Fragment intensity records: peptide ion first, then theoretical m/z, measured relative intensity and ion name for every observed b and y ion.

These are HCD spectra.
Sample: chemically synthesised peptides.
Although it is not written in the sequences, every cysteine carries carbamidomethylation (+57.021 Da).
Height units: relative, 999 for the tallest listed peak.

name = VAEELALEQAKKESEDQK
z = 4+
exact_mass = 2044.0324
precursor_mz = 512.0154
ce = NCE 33
147.11 = 350 "y1"
171.11 = 440 "b2"
300.16 = 80 "b3"
390.20 = 50 "y3"
429.20 = 130 "b4"
478.25 = 130 "y12 3+"
496.26 = 130 "y8 2+"
531.77 = 110 "y9 2+"
542.28 = 130 "b5"
595.80 = 290 "y10 2+"
613.32 = 150 "b6"
649.33 = 70 "y17 3+"
660.33 = 519 "y11 2+"
716.87 = 789 "y12 2+"
752.39 = 999 "y13 2+"
808.93 = 380 "y14 2+"
863.41 = 210 "y7"
873.45 = 280 "y15 2+"
991.51 = 140 "y8"
1062.54 = 150 "y9"
1190.60 = 70 "y10"
1319.64 = 60 "y11"
END

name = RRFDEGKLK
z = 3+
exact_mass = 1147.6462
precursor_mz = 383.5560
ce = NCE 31
147.11 = 210 "y1"
157.11 = 30 "b2 2+"
260.20 = 70 "y2"
288.16 = 569 "b4 2+"
313.21 = 40 "b2"
352.68 = 120 "b5 2+"
381.19 = 80 "b6 2+"
445.24 = 999 "b7 2+"
501.78 = 50 "b8 2+"
575.30 = 40 "b4"
761.37 = 50 "b6"
END

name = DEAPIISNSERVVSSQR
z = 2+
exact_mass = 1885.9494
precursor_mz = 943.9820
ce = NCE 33
175.12 = 200 "y1"
245.08 = 140 "b2"
316.11 = 60 "b3"
390.21 = 30 "y3"
413.17 = 80 "b4"
477.24 = 50 "y4"
526.25 = 60 "b5"
576.31 = 40 "y5"
581.30 = 40 "y10 2+"
624.82 = 20 "y11 2+"
639.33 = 30 "b6"
675.38 = 30 "y6"
681.36 = 30 "y12 2+"
786.43 = 210 "y14 2+"
821.95 = 460 "y15 2+"
831.48 = 30 "y7"
886.47 = 999 "y16 2+"
1248.63 = 40 "y11"
1410.72 = 50 "b13"
1712.84 = 50 "b16"
END

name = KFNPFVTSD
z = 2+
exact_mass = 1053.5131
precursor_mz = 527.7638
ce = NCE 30
134.04 = 450 "y1"
221.08 = 999 "y2"
276.17 = 50 "b2"
317.67 = 60 "b5 2+"
322.12 = 290 "y3"
390.21 = 280 "b3"
417.73 = 40 "b7 2+"
487.27 = 100 "b4"
634.33 = 250 "b5"
665.31 = 110 "y6"
733.40 = 629 "b6"
834.45 = 320 "b7"
921.48 = 70 "b8"
END

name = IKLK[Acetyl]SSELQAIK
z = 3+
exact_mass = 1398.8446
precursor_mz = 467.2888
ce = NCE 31
147.11 = 629 "y1"
242.19 = 300 "b2"
260.20 = 400 "y2"
263.19 = 160 "b4 2+"
286.69 = 150 "y5 2+"
331.23 = 539 "y3"
355.27 = 40 "b3"
414.74 = 40 "b7 2+"
459.29 = 949 "y4"
525.38 = 190 "b4"
572.38 = 999 "y5"
612.41 = 130 "b5"
643.89 = 669 "y11 2+"
699.44 = 70 "b6"
701.42 = 460 "y6"
788.45 = 340 "y7"
828.48 = 509 "b7"
875.48 = 340 "y8"
941.57 = 70 "b8"
1045.59 = 50 "y9"
1140.66 = 40 "b10"
END

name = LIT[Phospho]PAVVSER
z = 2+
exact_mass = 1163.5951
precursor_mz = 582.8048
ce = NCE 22
175.12 = 20 "y1"
227.18 = 330 "b2"
379.21 = 40 "y7 2+"
391.19 = 120 "y3"
408.19 = 719 "b3"
469.72 = 230 "y8 2+"
490.26 = 200 "y4"
526.26 = 130 "y9 2+"
576.28 = 40 "b5"
589.33 = 90 "y5"
660.37 = 70 "y6"
675.35 = 70 "b6"
757.42 = 999 "y7"
774.42 = 30 "b7"
938.43 = 460 "y8"
END

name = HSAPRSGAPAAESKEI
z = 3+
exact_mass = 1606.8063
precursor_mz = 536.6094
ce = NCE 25
132.10 = 43 "y1"
225.10 = 196 "b2"
261.14 = 130 "y2"
296.14 = 43 "b3"
382.69 = 65 "b8 2+"
389.24 = 65 "y3"
422.72 = 87 "y8 2+"
466.74 = 130 "b10 2+"
476.27 = 130 "y4"
502.26 = 282 "b11 2+"
566.78 = 999 "b12 2+"
610.29 = 652 "b13 2+"
656.85 = 87 "y13 2+"
674.34 = 586 "b14 2+"
676.35 = 22 "y6"
692.36 = 217 "y14 2+"
693.34 = 43 "b7"
735.88 = 391 "y15 2+"
738.86 = 65 "b15 2+"
747.39 = 22 "y7"
764.38 = 65 "b8"
844.44 = 22 "y8"
1003.51 = 22 "b11"
1132.55 = 22 "b12"
END

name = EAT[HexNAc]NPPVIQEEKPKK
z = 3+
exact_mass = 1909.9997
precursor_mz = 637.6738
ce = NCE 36
147.11 = 30 "y1"
201.09 = 120 "b2"
275.21 = 30 "y2"
372.26 = 180 "y3"
500.36 = 60 "y4"
598.36 = 130 "y10 2+"
629.40 = 50 "y5"
646.88 = 999 "y11 2+"
703.90 = 40 "y12 2+"
758.44 = 50 "y6"
886.50 = 80 "y7"
999.58 = 120 "y8"
1098.65 = 30 "y9"
1195.70 = 310 "y10"
1292.76 = 400 "y11"
1406.80 = 20 "y12"
END

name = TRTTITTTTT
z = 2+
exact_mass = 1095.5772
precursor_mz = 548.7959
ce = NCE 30
120.07 = 639 "y1"
221.11 = 759 "y2"
258.16 = 50 "b2"
322.16 = 80 "y3"
337.70 = 240 "b6 2+"
423.21 = 60 "y4"
573.34 = 559 "b5"
674.38 = 559 "b6"
775.43 = 759 "b7"
876.48 = 999 "b8"
977.53 = 290 "b9"
END

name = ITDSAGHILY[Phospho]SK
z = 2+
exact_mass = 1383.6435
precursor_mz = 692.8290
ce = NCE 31
147.11 = 110 "y1"
215.14 = 190 "b2"
234.14 = 240 "y2"
330.17 = 70 "b3"
417.20 = 50 "b4"
420.70 = 60 "y6 2+"
449.22 = 80 "y7 2+"
477.17 = 380 "y3"
484.73 = 70 "y8 2+"
488.24 = 30 "b5"
528.25 = 350 "y9 2+"
545.26 = 20 "b6"
585.76 = 440 "y10 2+"
590.26 = 450 "y4"
636.29 = 999 "y11 2+"
682.32 = 260 "b7"
703.34 = 330 "y5"
795.40 = 200 "b8"
840.40 = 210 "y6"
897.42 = 450 "y7"
908.48 = 120 "b9"
968.46 = 200 "y8"
1055.49 = 200 "y9"
1151.51 = 120 "b10"
1170.52 = 370 "y10"
1238.55 = 40 "b11"
1271.57 = 130 "y11"
END

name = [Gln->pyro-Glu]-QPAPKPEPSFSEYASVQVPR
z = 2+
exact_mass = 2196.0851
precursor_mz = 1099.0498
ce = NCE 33
175.12 = 90 "y1"
209.09 = 30 "b2"
272.17 = 360 "y2"
280.13 = 20 "b3"
371.24 = 100 "y3"
377.18 = 70 "b4"
499.30 = 130 "y4"
505.28 = 120 "b5"
598.37 = 60 "y5"
602.33 = 110 "b6"
685.40 = 140 "y6"
731.37 = 370 "b7"
733.87 = 100 "y13 2+"
756.44 = 100 "y7"
846.92 = 70 "y15 2+"
910.96 = 30 "y16 2+"
915.46 = 20 "b9"
919.50 = 190 "y8"
959.49 = 110 "y17 2+"
995.01 = 30 "y18 2+"
1048.54 = 60 "y9"
1062.53 = 30 "b10"
1135.57 = 160 "y10"
1278.60 = 40 "b12"
1282.64 = 90 "y11"
1369.67 = 90 "y12"
1466.73 = 899 "y13"
1595.77 = 80 "y14"
1692.82 = 999 "y15"
1820.92 = 20 "y16"
END

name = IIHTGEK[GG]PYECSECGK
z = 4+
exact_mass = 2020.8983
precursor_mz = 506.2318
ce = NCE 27
147.11 = 70 "y1"
204.13 = 130 "y2"
227.18 = 70 "b2"
290.62 = 50 "y5 2+"
326.18 = 70 "b6 2+"
364.16 = 410 "y3"
364.23 = 150 "b3"
370.64 = 220 "y6 2+"
385.20 = 50 "b9 3+"
428.22 = 140 "b10 3+"
435.16 = 30 "y7 2+"
447.25 = 320 "b7 2+"
465.28 = 50 "b4"
493.21 = 360 "y4"
495.77 = 50 "b8 2+"
565.22 = 769 "y9 2+"
577.30 = 250 "b9 2+"
580.24 = 999 "y5"
599.25 = 210 "y14 3+"
636.95 = 390 "y15 3+"
641.82 = 350 "b10 2+"
651.35 = 220 "b6"
686.29 = 140 "y10 2+"
721.84 = 70 "b11 2+"
740.27 = 749 "y6"
765.36 = 50 "b12 2+"
829.84 = 90 "y13 2+"
869.31 = 250 "y7"
893.48 = 100 "b7"
1032.38 = 60 "y8"
1129.43 = 80 "y9"
END

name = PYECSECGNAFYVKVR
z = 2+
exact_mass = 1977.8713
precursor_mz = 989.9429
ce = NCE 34
175.12 = 629 "y1"
261.12 = 899 "b2"
274.19 = 290 "y2"
390.17 = 559 "b3"
402.28 = 380 "y3"
501.35 = 280 "y4"
550.20 = 150 "b4"
664.41 = 529 "y5"
811.48 = 300 "y6"
882.52 = 490 "y7"
996.56 = 160 "y8"
1053.58 = 809 "y9"
1213.61 = 999 "y10"
1342.66 = 549 "y11"
1429.69 = 759 "y12"
1589.72 = 549 "y13"
1718.76 = 569 "y14"
END